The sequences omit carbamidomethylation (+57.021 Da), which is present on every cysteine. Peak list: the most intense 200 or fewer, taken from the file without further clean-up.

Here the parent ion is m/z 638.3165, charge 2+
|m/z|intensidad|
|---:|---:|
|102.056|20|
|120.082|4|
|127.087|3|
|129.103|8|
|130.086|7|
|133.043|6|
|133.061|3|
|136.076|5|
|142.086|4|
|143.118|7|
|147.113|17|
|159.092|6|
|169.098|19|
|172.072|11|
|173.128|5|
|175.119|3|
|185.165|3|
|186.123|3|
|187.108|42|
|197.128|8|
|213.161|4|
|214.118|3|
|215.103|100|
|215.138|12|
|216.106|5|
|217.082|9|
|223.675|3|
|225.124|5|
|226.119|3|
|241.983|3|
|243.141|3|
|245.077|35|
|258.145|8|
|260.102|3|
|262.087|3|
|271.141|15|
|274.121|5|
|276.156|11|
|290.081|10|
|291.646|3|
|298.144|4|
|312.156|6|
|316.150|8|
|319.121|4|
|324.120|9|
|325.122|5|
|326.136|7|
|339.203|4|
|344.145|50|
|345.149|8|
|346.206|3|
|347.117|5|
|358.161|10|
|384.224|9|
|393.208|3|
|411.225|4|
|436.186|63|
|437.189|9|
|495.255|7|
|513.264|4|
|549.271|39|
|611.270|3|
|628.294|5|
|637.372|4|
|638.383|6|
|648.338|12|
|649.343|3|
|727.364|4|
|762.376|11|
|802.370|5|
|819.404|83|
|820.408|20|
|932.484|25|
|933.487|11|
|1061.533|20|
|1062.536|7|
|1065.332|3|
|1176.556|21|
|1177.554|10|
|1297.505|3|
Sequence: VDELGNVICEK (prob. 0.99)
Monoisotopic mass: 1274.6177 Da | Share of listed intensity explained: 81% | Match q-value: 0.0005 | Measured neutral mass: 1274.618 Da | Residues whose order the peaks leave open: none
Annotated peaks: 102.056 = immonium E; 129.103 = y1-H2O; 130.086 = y1-NH3; 133.043 = immonium C(cam); 147.113 = y1; 172.072 = GN internal; 185.165 = VI-CO internal; 186.123 = NV-CO internal; 187.108 = a2; 213.161 = VI internal; 214.118 = NV internal; 215.103 = b2; 216.106 = b2 13C; 217.082 = DE-CO internal; 245.077 = DE internal; 258.145 = y2-H2O; 262.087 = CE-CO internal; 271.141 = GNV internal; 274.121 = IC internal; 276.156 = y2; 290.081 = CE internal; 316.150 = a3; 326.136 = b3-H2O; 344.145 = b3; 345.149 = b3 13C; 358.161 = DEL internal; 384.224 = LGNV internal; 436.186 = y3; 437.189 = y3 13C; 549.271 = y4; 611.270 = b6-NH3; 628.294 = b6; 648.338 = y5; 649.343 = y5 13C; 727.364 = b7; 762.376 = y6; 802.370 = y7-NH3; 819.404 = y7; 820.408 = y7 13C; 932.484 = y8; 933.487 = y8 13C; 1061.533 = y9; 1062.536 = y9 13C; 1176.556 = y10; 1177.554 = y10 13C

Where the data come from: Digestion protease: trypsin. The fragmentation method was HCD, and the measurements were made on Q Exactive HF.